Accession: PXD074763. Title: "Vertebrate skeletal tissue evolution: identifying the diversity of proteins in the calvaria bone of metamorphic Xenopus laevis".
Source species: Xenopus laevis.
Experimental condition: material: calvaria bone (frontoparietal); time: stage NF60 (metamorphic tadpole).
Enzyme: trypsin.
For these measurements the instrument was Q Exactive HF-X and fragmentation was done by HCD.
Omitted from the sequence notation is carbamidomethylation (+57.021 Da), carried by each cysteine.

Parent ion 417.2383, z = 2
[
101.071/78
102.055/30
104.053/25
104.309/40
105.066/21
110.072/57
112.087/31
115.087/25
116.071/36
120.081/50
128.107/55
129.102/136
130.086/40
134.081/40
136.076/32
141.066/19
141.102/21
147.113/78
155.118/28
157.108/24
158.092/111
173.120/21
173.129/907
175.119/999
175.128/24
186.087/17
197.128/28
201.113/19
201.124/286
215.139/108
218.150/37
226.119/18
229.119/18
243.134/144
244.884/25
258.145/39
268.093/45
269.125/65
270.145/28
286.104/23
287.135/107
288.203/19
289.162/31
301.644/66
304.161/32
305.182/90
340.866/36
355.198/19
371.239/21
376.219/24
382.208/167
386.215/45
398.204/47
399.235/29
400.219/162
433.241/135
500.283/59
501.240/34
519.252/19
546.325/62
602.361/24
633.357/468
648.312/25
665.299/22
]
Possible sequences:
  TVSLGASAK (prob. 99%)
Mods: none
Molecular formula: C35H64N10O13
Theoretical neutral mass: 832.4654 Da
Precursor error: -4.1 ppm
Matched intensity: 44%
Bonds covered: 7 of 8
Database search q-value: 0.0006
Assigned peaks:
  129.102 y1-H2O
  130.086 y1-NH3
  147.113 y1
  173.129 a2
  201.124 b2
  218.150 y2
  258.145 internal-SLG
  270.145 b3-H2O
  287.135 internal-GASA
  305.182 y3
  376.219 y4
  433.241 y5
  546.325 y6
  633.357 y7